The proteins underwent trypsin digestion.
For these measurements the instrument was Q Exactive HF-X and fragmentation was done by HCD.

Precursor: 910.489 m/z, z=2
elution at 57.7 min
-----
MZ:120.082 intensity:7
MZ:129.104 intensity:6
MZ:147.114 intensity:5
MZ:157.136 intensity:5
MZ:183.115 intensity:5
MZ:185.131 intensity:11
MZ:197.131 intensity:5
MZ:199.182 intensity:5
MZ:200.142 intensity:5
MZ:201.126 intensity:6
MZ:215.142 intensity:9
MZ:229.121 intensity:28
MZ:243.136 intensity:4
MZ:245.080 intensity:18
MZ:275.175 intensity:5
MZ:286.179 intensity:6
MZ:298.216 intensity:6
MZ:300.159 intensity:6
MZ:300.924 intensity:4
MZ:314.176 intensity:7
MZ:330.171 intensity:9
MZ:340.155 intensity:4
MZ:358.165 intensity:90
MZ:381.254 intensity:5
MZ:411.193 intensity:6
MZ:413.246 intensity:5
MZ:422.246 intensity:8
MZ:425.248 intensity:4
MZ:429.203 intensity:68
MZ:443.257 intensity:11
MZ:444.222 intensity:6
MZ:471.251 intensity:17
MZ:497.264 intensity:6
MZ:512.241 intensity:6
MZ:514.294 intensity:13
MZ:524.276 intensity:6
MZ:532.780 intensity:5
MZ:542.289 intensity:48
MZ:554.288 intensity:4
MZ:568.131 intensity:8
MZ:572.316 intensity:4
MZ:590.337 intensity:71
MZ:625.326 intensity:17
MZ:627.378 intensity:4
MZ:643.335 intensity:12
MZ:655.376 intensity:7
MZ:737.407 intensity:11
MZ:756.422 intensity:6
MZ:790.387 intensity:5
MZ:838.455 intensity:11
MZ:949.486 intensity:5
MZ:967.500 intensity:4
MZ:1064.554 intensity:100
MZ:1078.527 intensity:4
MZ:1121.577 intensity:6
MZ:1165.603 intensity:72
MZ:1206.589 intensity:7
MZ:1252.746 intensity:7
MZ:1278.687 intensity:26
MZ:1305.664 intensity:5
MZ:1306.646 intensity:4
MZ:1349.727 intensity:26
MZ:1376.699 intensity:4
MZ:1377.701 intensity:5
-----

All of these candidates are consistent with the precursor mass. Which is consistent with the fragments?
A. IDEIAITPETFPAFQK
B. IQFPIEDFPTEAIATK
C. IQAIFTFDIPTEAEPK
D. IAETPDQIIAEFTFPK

Option A.

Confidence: confident
Explained peaks:
147.114 → y1 +K
275.175 → y2 +Q
422.246 → y3 +F
590.337 → y5 +PA
737.407 → y6 +F
838.455 → y7 +T
967.500 → y8 +E
1064.554 → y9 +P
532.780 → y9^2+
1165.603 → y10 +T
1278.687 → y11 +I
1349.727 → y12 +A
229.121 → b2 +ID
358.165 → b3 +E
471.251 → b4 +I
542.289 → b5 +A
655.376 → b6 +I
756.422 → b7 +T
129.104 → y1-H2O
949.486 → y8-H2O
340.155 → b3-H2O
524.276 → b5-H2O
201.126 → a2
330.171 → a3
443.257 → a4
514.294 → a5
627.378 → a6
157.136 → internal-IA-CO
185.131 → internal-IA
197.131 → internal-IT-H2O
215.142 → internal-IT
243.136 → internal-EI
245.080 → internal-DE
286.179 → internal-AIT
298.216 → internal-IAI
314.176 → internal-EIA
429.203 → internal-DEIA
120.082 → imm F